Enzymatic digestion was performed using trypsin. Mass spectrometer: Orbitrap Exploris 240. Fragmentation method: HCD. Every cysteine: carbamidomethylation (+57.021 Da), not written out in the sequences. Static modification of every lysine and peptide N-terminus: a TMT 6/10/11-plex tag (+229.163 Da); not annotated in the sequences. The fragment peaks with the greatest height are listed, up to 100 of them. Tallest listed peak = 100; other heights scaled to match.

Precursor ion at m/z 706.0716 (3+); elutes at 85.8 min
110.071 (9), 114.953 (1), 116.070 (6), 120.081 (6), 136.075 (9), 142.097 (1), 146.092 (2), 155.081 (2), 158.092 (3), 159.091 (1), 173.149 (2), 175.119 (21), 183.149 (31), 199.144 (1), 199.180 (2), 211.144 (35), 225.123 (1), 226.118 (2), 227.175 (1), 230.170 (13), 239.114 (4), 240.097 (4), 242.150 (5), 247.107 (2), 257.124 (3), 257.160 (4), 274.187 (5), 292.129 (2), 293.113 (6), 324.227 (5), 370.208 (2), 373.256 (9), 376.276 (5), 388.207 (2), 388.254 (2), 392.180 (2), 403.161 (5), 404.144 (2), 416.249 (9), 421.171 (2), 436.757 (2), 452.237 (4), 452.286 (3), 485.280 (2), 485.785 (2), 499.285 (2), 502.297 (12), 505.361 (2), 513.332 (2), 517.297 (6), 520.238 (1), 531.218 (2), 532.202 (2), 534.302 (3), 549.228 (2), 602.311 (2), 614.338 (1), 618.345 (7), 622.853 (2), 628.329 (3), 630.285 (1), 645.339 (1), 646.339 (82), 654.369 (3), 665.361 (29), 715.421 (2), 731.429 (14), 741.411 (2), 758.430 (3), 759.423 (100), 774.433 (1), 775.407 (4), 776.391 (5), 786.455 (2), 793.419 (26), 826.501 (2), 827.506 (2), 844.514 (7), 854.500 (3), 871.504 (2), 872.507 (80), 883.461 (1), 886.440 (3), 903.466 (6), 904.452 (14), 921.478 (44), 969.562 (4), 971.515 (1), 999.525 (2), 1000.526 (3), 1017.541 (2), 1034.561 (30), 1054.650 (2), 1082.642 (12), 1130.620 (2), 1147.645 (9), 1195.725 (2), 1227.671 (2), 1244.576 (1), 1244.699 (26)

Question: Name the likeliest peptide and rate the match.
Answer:
- WTELLPLIQQYEVVR: 99%

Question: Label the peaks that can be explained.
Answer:
| m/z | ion |
|---|---|
| 175.119 | y1 |
| 274.187 | y2 |
| 373.256 | y3 |
| 502.297 | y4 |
| 665.361 | y5 |
| 793.419 | y6 |
| 921.478 | y7 |
| 1034.561 | y8 |
| 1147.645 | y9 |
| 1244.699 | y10 |
| 622.853 | y10++ |
| 416.249 | b1 |
| 517.297 | b2 |
| 646.339 | b3 |
| 759.423 | b4 |
| 872.507 | b5 |
| 969.562 | b6 |
| 1082.642 | b7 |
| 1195.725 | b8 |
| 158.092 | y1-NH3 |
| 257.160 | y2-NH3 |
| 775.407 | y6-H2O |
| 776.391 | y6-NH3 |
| 388.207 | y6-H2O++ |
| 903.466 | y7-H2O |
| 904.452 | y7-NH3 |
| 452.237 | y7-H2O++ |
| 1017.541 | y8-NH3 |
| 1130.620 | y9-NH3 |
| 1227.671 | y10-NH3 |
| 614.338 | y10-NH3++ |
| 499.285 | b2-H2O |
| 628.329 | b3-H2O |
| 741.411 | b4-H2O |
| 854.500 | b5-H2O |
| 388.254 | a1 |
| 618.345 | a3 |
| 731.429 | a4 |
| 844.514 | a5 |
| 1054.650 | a7 |
| 183.149 | internal-LP-CO |
| 199.144 | internal-VV |
| 199.180 | internal-LL-CO |
| 211.144 | internal-LP |
| 227.175 | internal-LL |
| 242.150 | internal-IQ |
| 257.124 | internal-QQ |
| 292.129 | internal-QY |
| 293.113 | internal-YE |
| 324.227 | internal-LLP |
| 370.208 | internal-IQQ |
| 392.180 | internal-YEV |
| 403.161 | internal-QYE-H2O |
| 421.171 | internal-QYE |
| 452.286 | internal-PLIQ |
| 520.238 | internal-QYEV |
| 549.228 | internal-QQYE |
| 136.075 | imm. Y |
| 159.091 | imm. W |
| 230.170 | intact tag |

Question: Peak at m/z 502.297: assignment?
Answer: m/z 502.297 is due to y4, that is, the last 4 residues (EVVR), charge 1+.